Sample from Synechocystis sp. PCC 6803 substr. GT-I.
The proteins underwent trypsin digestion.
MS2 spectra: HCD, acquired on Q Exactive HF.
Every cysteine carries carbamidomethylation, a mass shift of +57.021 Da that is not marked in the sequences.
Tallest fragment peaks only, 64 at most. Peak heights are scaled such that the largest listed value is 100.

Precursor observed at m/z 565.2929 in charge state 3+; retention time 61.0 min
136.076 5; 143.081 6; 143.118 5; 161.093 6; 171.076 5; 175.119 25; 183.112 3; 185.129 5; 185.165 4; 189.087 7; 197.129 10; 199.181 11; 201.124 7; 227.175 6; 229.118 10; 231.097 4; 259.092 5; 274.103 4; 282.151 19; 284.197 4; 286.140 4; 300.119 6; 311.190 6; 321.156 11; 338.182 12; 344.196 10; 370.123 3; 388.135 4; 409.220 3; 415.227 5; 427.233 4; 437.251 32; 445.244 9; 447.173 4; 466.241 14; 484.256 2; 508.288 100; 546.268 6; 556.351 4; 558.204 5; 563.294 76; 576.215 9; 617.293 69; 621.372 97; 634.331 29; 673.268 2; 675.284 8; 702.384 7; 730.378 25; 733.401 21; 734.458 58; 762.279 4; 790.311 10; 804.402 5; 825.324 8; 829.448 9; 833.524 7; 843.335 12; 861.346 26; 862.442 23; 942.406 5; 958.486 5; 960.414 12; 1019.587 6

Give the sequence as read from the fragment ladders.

Charge 3+ and m/z 565.2929 put the neutral mass of the precursor at 1692.857 Da.

y series from the C-terminal end, starting value H2O + H+ (19.018):
y1 175.119: +156.101 = R
y2 338.182: +163.063 = Y
y3 437.251: +99.069 = V
y4 508.288: +71.037 = A
y5 621.372: +113.084 = L/I
y6 734.458: +113.086 = L/I
y7 833.524: +99.066 = V
y 1019.587: +186.063 = a mass that would fit W, or A + D, or E + G
How far from the last y ion to MH+? 674.28 = residues not identified by this step

From the N-terminus, the b series, with one proton (1.007) as its origin:
b2 189.087: +188.080 = a mass that would fit G + M, or S + T
b4 447.173: +258.086 = a gap consistent with E + E
b5 576.215: +129.042 = E
b6 675.284: +99.069 = V
b7 790.311: +115.027 = D
b8 861.346: +71.035 = A
b9 960.414: +99.068 = V

Result: (188.080 Da)(258.086 Da)EVDAVLLAVYR, incomplete where a mass is shown. L is written for L/I.

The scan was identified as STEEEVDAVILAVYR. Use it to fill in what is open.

188.080 = ST (calculated 188.080)
258.086 = EE (calculated 258.085)
Peptide mass: 1692.857 Da (calculated).

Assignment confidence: near certain, 99%
Peak assignments:
136.076: Imm-Y
161.093: a2
171.076: b2-18
175.119: y1
185.129: int LA
189.087: b2
199.181: int IL-28
201.124: int EV-28
227.175: int IL
229.118: int EV
231.097: int TE
259.092: int EE
284.197: int AVI
286.140: int VDA
300.119: b3-18
311.190: y5^2
321.156: y2-17
338.182: y2
370.123: int EEE-18
388.135: int EEE
437.251: y3
447.173: b4
508.288: y4
558.204: b5-18
576.215: b5
621.372: y5
675.284: b6
734.458: y6
790.311: b7
833.524: y7
843.335: b8-18
861.346: b8
942.406: b9-18
960.414: b9
1019.587: y9